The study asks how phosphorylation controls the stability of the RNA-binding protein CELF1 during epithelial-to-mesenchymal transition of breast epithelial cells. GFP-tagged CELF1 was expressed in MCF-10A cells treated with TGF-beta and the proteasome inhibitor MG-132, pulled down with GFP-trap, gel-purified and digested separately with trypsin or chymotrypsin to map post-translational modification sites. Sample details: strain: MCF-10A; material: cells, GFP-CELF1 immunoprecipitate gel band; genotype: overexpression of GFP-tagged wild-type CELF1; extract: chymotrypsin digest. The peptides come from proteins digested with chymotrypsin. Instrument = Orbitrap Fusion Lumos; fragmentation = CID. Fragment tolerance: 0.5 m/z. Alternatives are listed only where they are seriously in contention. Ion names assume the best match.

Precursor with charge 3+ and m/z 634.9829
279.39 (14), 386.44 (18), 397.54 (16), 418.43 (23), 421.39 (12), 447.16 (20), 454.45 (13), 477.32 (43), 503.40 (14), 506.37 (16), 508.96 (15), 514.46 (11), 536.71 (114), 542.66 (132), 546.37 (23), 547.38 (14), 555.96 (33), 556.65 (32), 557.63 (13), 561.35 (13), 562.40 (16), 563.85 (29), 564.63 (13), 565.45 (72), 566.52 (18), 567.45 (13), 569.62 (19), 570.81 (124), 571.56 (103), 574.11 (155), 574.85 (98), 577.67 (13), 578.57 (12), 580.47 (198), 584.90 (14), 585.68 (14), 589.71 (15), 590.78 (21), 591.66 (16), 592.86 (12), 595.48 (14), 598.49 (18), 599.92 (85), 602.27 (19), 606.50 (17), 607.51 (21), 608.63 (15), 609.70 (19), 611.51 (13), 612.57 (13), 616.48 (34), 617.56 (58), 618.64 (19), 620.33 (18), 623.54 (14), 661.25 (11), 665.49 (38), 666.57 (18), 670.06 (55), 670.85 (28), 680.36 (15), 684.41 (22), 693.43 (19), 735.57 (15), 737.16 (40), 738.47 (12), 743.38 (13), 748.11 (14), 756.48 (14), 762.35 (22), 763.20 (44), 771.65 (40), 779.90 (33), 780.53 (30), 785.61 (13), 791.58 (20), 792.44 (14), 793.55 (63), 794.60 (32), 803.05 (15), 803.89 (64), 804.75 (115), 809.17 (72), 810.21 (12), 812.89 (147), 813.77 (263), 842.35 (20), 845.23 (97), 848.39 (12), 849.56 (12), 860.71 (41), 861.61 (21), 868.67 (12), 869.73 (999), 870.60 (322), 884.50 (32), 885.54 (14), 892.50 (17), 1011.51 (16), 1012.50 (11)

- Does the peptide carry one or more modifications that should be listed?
  No, none to report.

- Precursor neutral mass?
  From (m/z − 1.00728) × 3 we get 1901.927 Da.

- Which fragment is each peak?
    665.49 y5
  793.55 y6
  670.06 y11 2+
  565.45 b5
  791.58 b7
  555.96 b10 2+
  684.41 b12 2+
  812.89 b14 2+
  542.66 b14 3+
  869.73 b15 2+
  566.52 b5 M+1
  666.57 y5 M+1
  794.60 y6 M+1

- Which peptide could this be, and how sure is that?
  FKSAMPEGYVQERTIF
Match confidence: 99%

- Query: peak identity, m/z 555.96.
  That peak, m/z 555.96, is b10 2+: the first 10 residues (FKSAMPEGYV), charge 2+.

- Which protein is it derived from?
  Green fluorescent protein (GFP, P42212, Aequorea victoria), residues 84 to 99.

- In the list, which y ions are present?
  y5, y6 and y11.

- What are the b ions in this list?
  b5, b7, b10, b12, b14 and b15.